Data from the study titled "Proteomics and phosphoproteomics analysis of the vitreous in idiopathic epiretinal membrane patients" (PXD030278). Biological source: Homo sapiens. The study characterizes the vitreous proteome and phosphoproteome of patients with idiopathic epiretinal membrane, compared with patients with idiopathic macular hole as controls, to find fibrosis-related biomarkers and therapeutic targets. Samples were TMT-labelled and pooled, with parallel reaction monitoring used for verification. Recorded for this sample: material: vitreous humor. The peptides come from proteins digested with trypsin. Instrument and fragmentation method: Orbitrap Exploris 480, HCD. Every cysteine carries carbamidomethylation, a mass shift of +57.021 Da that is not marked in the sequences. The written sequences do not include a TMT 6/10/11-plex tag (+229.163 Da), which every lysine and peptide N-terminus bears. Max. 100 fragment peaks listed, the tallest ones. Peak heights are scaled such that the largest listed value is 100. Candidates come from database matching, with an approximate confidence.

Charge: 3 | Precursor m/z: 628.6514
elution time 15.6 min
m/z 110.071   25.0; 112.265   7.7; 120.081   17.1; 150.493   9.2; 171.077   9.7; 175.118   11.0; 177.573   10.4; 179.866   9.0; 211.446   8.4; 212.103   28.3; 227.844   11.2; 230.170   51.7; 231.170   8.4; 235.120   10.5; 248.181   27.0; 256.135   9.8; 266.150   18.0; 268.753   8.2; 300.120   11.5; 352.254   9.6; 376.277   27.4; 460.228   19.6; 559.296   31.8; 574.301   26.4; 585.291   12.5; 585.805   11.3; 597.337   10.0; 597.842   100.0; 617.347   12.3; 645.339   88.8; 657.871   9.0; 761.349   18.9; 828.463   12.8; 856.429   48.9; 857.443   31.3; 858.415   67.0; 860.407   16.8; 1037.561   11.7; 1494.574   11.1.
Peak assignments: y1+ +R 175.118 | y6+ 460.228 | y7+ +V 559.296 | y9+ +SD 761.349 | y10+ +P 858.415 | b4+ 574.301 | b5+ +A 645.339 | b7+ +PN 856.429 | a5+ 617.347 | int. PSD 300.120 | whole tag 230.170
Rank 1: TDGAAPNVAPSDVGGGGGR, probability 90%
Mods: only the fixed ones
Formula: C74[13C]4H127N24[15N]O29
Calculated mass: 1882.9336 Da
Mass error: -0.7 ppm
Bond coverage: 8 of 18
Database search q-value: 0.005
Source protein: Contactin-1 (CNTN1, Q12860)
Location: 701-719